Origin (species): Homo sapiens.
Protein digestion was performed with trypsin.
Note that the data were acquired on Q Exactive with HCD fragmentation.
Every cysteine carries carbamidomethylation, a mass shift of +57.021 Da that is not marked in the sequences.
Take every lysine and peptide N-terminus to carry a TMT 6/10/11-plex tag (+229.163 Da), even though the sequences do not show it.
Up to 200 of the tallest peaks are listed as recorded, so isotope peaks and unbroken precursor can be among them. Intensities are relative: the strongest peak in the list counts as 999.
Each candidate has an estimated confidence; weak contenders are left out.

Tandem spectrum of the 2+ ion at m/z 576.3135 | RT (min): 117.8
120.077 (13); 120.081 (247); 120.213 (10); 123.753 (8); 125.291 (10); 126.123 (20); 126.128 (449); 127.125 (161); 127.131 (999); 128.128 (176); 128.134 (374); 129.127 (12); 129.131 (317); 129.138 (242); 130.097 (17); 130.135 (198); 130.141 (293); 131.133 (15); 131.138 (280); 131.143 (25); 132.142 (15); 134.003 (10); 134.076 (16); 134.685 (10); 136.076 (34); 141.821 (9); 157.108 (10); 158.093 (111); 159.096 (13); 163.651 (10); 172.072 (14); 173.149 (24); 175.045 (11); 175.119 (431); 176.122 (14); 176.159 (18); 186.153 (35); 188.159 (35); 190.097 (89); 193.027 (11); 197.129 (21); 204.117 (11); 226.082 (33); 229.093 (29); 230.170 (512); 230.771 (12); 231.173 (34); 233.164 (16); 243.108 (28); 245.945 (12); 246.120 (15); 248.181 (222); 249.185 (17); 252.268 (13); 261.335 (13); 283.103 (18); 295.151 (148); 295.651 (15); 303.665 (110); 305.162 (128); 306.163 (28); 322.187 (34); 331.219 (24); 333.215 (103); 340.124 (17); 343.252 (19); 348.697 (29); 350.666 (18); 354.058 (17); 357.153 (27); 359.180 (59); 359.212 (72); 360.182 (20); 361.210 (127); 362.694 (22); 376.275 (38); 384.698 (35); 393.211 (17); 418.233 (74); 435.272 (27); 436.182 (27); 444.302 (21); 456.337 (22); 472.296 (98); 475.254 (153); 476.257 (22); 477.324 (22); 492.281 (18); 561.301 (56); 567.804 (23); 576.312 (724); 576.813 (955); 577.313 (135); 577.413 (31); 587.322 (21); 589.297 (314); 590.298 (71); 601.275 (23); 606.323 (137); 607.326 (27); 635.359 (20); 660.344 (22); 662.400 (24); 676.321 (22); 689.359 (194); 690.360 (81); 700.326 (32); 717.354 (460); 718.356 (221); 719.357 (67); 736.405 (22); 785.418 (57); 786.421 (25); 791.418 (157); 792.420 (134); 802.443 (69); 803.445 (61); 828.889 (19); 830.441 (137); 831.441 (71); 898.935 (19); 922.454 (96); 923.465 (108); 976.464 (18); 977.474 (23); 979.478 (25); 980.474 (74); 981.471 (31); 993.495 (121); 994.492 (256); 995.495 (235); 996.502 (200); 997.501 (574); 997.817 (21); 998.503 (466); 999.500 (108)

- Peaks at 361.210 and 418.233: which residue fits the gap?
  The gap comes to 57.023. The residue that fits is glycine (G), residue mass 57.021.

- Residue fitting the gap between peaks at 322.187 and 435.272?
  Difference 113.085, in line with leucine or isoleucine (L/I) (residue mass 113.084).

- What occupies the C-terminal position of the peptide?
  Arginine [R].

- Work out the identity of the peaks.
  y(1) +R 175.119; y(2) +F 322.187; y(3) +L 435.272; y(7) 791.418; b(1) +M 361.210; b(2) +G 418.233; b(3) +G 475.254; b(4) +N 589.297; b(5) +Q 717.354; b(6) +L 830.441; y(1)-H2O 157.108; y(1)-NH3 158.093; y(2)-NH3 305.162; y(5)-NH3 660.344; b(5)-NH3 700.326; a(1) 333.215; a(4) 561.301; a(5) 689.359; a(6) 802.443; parent-NH3 2+ 567.804; parent 2+ 576.312; internal-GGN 229.093; internal-GGNQ 357.153; immonium F 120.081; tag ion 230.170; reporter ion 126.123; reporter ion 126.128; reporter ion 127.125; reporter ion 127.131; reporter ion 128.128; reporter ion 128.134; reporter ion 129.127; reporter ion 129.131; reporter ion 129.138; reporter ion 130.135; reporter ion 130.141; reporter ion 131.133; reporter ion 131.138; reporter ion 131.143; reporter ion isotope 132.142; y(1)-NH3 isotope 159.096; y(1) isotope 176.122; tag ion isotope 231.173; y(2)-NH3 isotope 306.163; b(3) isotope 476.257; parent 2+ isotope 576.813; parent 2+ 2nd isotope 577.313; b(4) isotope 590.298; a(5) isotope 690.360; b(5) isotope 718.356; b(5) 2nd isotope 719.357; y(7) isotope 792.420; a(6) isotope 803.445; b(6) isotope 831.441

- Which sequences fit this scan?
  MGGNQLFR 99%

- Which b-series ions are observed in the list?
  b1, b2, b3, b4, b5 and b6.

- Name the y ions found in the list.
  y1, y2, y3 and y7.

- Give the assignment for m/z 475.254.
  You are looking at b(3) at m/z 475.254, which corresponds to the first 3 residues (MGG), charge 1+.

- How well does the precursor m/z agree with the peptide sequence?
  Error in ppm: +0.4 (calculated m/z 576.3133).